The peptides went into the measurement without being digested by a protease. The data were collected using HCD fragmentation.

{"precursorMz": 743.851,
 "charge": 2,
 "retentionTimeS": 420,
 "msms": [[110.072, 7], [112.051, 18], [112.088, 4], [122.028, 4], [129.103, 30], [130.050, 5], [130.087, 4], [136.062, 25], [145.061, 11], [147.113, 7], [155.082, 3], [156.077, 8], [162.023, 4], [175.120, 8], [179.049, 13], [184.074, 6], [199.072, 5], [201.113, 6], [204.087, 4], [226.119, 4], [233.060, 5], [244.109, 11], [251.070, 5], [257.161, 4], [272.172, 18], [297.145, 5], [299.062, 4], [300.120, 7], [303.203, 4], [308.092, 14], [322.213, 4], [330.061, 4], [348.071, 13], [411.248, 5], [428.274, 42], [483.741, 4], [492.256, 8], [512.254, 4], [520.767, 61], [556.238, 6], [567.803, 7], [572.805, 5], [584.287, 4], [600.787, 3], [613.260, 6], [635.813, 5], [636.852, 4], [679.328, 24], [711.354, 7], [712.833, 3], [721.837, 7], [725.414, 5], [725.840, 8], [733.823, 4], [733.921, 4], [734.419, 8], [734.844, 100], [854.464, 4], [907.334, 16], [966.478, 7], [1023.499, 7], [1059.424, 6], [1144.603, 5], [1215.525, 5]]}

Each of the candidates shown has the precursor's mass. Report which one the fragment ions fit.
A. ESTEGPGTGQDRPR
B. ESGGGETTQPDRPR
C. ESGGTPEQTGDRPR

ESTEGPGTGQDRPR, candidate A.

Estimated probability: 0.99
Peaks accounted for:
* 112.088 = immonium R-NH3
* 155.082 = int. GP
* 175.120 = y1
* 199.072 = b2-H2O
* 272.172 = y2
* 300.120 = b3-H2O
* 411.248 = y3-NH3
* 428.274 = y3
* 483.741 = y9-NH3²⁺
* 492.256 = y9²⁺
* 512.254 = y10-NH3²⁺
* 520.767 = y10²⁺
* 556.238 = int. PGTGQD
* 635.813 = y12²⁺
* 679.328 = y13²⁺
* 711.354 = y6-NH3
* 734.844 = p-H2O²⁺
* 966.478 = y9-NH3
* 1023.499 = y10-NH3
* 1059.424 = b11
* 1215.525 = b12